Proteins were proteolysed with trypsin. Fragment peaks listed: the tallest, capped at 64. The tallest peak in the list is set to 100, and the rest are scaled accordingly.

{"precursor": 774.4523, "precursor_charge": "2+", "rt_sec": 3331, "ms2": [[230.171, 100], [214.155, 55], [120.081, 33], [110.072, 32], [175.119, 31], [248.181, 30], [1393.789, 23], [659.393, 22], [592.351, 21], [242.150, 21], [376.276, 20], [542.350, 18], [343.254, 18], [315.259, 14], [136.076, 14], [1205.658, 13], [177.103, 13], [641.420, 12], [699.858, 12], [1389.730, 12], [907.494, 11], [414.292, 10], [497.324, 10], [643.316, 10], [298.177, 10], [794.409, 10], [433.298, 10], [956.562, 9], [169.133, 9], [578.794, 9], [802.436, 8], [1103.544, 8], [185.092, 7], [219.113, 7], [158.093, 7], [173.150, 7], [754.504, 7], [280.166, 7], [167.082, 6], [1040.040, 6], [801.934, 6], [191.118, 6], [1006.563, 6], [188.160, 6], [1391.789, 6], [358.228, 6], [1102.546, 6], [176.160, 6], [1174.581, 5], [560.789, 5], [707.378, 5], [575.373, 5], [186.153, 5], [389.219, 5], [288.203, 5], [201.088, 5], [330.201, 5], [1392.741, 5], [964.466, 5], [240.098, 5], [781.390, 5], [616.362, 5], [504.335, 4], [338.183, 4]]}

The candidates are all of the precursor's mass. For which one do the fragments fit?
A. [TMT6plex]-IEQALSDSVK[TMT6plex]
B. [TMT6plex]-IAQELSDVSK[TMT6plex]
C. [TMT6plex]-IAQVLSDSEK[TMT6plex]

(C)
The b and y ion matches total 3 for A, 6 for B and 13 for C.

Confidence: 99%
Ion assignments: 376.276 (y1), 592.351 (y3), 707.378 (y4), 794.409 (y5), 907.494 (y6), 1006.563 (y7), 1205.658 (y9), 343.254 (b1), 414.292 (b2), 542.350 (b3), 641.420 (b4), 754.504 (b5), 956.562 (b7), 315.259 (a1), 230.171 (intact tag)